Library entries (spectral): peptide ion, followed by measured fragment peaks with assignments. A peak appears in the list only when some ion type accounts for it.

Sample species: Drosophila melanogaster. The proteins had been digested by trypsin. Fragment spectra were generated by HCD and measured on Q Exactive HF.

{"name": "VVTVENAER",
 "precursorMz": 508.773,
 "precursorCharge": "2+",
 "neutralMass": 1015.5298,
 "Mz": [72.082,74.061,84.045,171.149,173.129,175.119,183.113,199.144,201.124,282.181,300.191,304.163,375.201,381.251,450.233,472.214,489.241,499.767,600.276,618.284,717.351,800.387,801.371,818.401,917.464],
 "relInt": [95,2,2,100,31,18,2,36,12,9,7,1,2,2,5,2,18,2,5,43,22,1,1,96,6],
 "ion": ["imm V","imm T","imm E-H2O","a2+","internal VT-CO","y1+","internal VT-H2O","b2+","internal VT","b3-H2O+","b3+","y2+","y3+","b4-H2O+","y8-H2O++","y4-NH3+","y4+","precursor-H2O++","y5-H2O+","y5+","y6+","y7-H2O+","y7-NH3+","y7+","y8+"]}
Reliability: almost certain

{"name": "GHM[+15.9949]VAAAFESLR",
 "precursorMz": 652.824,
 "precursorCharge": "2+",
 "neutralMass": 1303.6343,
 "Mz": [110.072,120.081,167.093,175.119,195.088,278.124,342.121,441.186,722.379,793.422,864.459,963.529,1046.566,1110.545],
 "relInt": [46,40,31,31,100,25,31,6,10,28,49,48,52,20],
 "ion": ["imm H","imm F","a2+","y1+","b2+","b3-CH4SO+","b3+","b4+","y6+","y7+","y8+","y9+","y10-CH4SO+","y10+"]}
Reliability: almost certain

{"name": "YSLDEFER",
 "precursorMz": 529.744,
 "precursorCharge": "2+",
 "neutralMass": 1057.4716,
 "Mz": [84.045,86.097,102.055,120.081,136.076,158.093,173.129,175.119,183.112,201.123,223.108,229.119,233.092,245.078,249.123,251.103,277.120,304.162,346.178,358.161,392.144,451.229,562.263,580.273,678.267,695.300,808.385,877.400,895.416],
 "relInt": [5,34,5,8,100,2,17,21,1,7,30,2,5,1,1,13,1,3,2,1,1,12,3,23,1,32,29,3,30],
 "ion": ["imm E-H2O","imm L/I","imm E","imm F","imm Y","y1-NH3+","internal SL-CO","y1+","internal SL-H2O","internal SL","a2+","internal LD","b2-H2O+","internal DE","internal EF-CO","b2+","internal EF","y2+","b3-H2O+","internal LDE","internal DEF","y3+","y4-H2O+","y4+","y5-NH3+","y5+","y6+","y7-H2O+","y7+"]}
Reliability: almost certain